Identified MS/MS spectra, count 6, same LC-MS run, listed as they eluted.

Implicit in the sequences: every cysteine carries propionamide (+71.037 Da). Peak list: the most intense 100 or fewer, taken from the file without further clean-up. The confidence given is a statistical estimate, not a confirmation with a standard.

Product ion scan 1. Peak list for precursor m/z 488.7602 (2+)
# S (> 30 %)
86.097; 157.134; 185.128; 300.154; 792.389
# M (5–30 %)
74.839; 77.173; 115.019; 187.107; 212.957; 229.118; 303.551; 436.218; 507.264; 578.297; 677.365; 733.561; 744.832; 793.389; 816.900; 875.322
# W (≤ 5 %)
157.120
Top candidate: ALDVAAGMTK
Certainty: very strong
Modifications: none
Calculated monoisotopic mass: 975.5059 Da
Precursor error: -0.1 ppm
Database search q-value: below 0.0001
Fragment ions: 436.218 (y4); 507.264 (y5); 578.297 (y6); 677.365 (y7); 792.389 (y8); 185.128 (b2); 300.154 (b3); 157.134 (a2); 229.118 (internal LD); 86.097 (imm L/I); 793.389 (y8 iso1)

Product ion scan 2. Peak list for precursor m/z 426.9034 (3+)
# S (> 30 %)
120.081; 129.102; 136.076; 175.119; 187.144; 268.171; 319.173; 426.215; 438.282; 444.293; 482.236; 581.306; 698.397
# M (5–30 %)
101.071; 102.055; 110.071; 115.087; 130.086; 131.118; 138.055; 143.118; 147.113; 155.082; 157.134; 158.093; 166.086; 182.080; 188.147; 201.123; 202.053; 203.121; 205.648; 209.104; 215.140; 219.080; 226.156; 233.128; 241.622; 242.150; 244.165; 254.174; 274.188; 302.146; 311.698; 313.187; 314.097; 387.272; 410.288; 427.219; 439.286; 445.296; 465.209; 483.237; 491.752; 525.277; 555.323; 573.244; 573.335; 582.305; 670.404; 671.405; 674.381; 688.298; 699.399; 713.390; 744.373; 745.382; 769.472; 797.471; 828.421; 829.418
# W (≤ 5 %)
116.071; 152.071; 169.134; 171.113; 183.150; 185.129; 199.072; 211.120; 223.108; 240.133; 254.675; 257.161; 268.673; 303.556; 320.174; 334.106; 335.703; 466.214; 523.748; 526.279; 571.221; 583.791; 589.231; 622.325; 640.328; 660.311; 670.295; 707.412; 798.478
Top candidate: ARPIPYVYGSR
Certainty: very strong
Modifications: none
Calculated monoisotopic mass: 1277.6881 Da
Precursor error: +0.2 ppm
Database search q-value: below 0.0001
Protein's organism: Bos taurus
Fragment ions: 175.119 (y1); 319.173 (y3); 482.236 (y4); 241.622 (y4²⁺); 581.306 (y5); 744.373 (y6); 438.282 (b4); 268.171 (b5²⁺); 698.397 (b6); 797.471 (b7); 158.093 (y1-NH3); 302.146 (y3-NH3); 465.209 (y4-NH3); 211.120 (b2-NH3); 410.288 (a4); 670.404 (a6); 769.472 (a7); 136.076 (imm Y); 268.673 (b5²⁺ iso1); 320.174 (y3 iso1); 439.286 (b4 iso1); 483.237 (y4 iso1); 582.305 (y5 iso1); 671.405 (a6 iso1); 699.399 (b6 iso1); 745.382 (y6 iso1); 798.478 (b7 iso1)

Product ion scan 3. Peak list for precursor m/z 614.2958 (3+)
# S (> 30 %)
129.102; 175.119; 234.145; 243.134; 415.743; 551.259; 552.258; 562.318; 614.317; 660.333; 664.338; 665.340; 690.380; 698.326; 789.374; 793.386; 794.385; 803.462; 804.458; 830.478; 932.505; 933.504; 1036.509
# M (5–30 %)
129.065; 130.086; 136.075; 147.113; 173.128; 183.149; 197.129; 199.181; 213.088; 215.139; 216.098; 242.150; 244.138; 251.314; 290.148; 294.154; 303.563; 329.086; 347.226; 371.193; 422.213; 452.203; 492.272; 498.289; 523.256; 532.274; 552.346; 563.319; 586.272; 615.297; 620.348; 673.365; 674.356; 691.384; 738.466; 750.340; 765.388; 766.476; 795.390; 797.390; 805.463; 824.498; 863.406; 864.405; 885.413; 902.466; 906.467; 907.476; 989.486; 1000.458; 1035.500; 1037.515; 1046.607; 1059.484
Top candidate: QM[+15.9949]QLSFTSLEQELDR
Certainty: strong
Modifications: oxidation on M2
Calculated monoisotopic mass: 1839.8673 Da
Precursor error: -0.9 ppm
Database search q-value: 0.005
Protein's organism: Bos taurus
Fragment ions: 175.119 (y1); 290.148 (y2); 532.274 (y4); 660.333 (y5); 789.374 (y6); 902.466 (y7); 989.486 (y8); 586.272 (b5-H2O); 1035.500 (b9-NH3)

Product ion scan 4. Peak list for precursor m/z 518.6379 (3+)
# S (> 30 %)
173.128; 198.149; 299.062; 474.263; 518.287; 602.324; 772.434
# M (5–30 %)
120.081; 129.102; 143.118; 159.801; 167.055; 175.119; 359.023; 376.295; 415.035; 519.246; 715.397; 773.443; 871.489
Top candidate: SLQALGLVGLQEAVR
Certainty: strong
Modifications: none
Calculated monoisotopic mass: 1552.8937 Da
Precursor error: -1.2 ppm
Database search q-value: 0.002
Protein's organism: Bos taurus
Fragment ions: 175.119 (y1); 474.263 (y4); 602.324 (y5); 715.397 (y6); 772.434 (y7); 871.489 (y8); 173.128 (a2); 773.443 (y7 iso1)

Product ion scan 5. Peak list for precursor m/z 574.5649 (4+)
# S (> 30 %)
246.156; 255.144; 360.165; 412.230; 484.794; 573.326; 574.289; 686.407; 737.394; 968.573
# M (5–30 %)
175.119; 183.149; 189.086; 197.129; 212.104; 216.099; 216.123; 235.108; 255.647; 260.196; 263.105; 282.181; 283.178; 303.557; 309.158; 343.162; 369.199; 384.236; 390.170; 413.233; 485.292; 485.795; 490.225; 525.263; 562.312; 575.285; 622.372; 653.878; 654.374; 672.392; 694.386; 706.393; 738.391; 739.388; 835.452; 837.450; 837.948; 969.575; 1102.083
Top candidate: RPSAPIDFSQIDPGKPESILK
Certainty: strong
Modifications: none
Calculated monoisotopic mass: 2294.2270 Da
Precursor error: +1.5 ppm
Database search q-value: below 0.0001
Protein's organism: Bos taurus
Fragment ions: 260.196 (y2); 686.407 (y6); 968.573 (y9); 484.794 (y9²⁺); 706.393 (y13²⁺); 837.450 (y15²⁺); 412.230 (b4); 255.144 (b5²⁺); 622.372 (b6); 737.394 (b7); 369.199 (b7²⁺); 653.878 (y12-H2O²⁺); 654.374 (y12-NH3²⁺); 384.236 (a4); 216.099 (internal SQ); 235.108 (internal FS); 263.105 (internal DF); 282.181 (internal API); 283.178 (internal PGK); 255.647 (b5²⁺ iso1); 413.233 (b4 iso1); 485.292 (y9²⁺ iso1); 485.795 (y9²⁺ iso2); 738.391 (b7 iso1); 739.388 (b7 iso2); 837.948 (y15²⁺ iso1); 969.575 (y9 iso1)

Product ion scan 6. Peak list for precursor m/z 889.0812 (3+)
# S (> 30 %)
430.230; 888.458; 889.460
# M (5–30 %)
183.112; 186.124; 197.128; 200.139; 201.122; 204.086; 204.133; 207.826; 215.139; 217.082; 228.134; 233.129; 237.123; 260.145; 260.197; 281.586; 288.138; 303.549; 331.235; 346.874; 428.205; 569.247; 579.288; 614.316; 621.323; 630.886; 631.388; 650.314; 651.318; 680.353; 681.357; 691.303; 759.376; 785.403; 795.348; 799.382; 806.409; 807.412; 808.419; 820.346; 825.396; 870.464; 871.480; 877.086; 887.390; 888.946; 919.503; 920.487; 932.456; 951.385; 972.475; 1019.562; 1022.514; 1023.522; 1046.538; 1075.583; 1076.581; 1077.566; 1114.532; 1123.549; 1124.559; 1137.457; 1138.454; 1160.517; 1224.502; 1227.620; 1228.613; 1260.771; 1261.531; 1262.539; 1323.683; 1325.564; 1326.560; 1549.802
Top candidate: LDKPSGNSVSEIITSWMENM[+15.9949]PEGK
Certainty: strong
Modifications: oxidation on M20
Calculated monoisotopic mass: 2664.2411 Da
Precursor error: -7.3 ppm
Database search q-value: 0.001
Protein's organism: Bos taurus
Fragment ions: 204.133 (y2); 430.230 (y4); 691.303 (y6); 820.346 (y7); 951.385 (y8); 1137.457 (y9); 569.247 (y9²⁺); 1224.502 (y10); 1325.564 (y11); 799.382 (b8); 1114.532 (b11); 1227.620 (b12); 614.316 (b12²⁺); 186.124 (y2-H2O); 887.390 (y8-CH4SO); 1323.683 (b13-NH3); 201.122 (a2); 1138.454 (y9 iso1); 1228.613 (b12 iso1); 1326.560 (y11 iso1)

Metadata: organism=Bos taurus. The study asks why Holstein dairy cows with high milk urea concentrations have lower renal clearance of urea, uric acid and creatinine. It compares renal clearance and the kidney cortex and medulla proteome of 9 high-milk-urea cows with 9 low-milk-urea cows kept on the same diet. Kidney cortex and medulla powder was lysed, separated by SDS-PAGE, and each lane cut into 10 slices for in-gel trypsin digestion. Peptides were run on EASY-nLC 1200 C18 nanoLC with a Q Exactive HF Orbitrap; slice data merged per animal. Recorded for this sample: strain: German Holstein; material: kidney cortex and medulla; medium: total mixed ration, 15% crude protein. Proteins were proteolysed with trypsin. Instrument used: Q Exactive HF.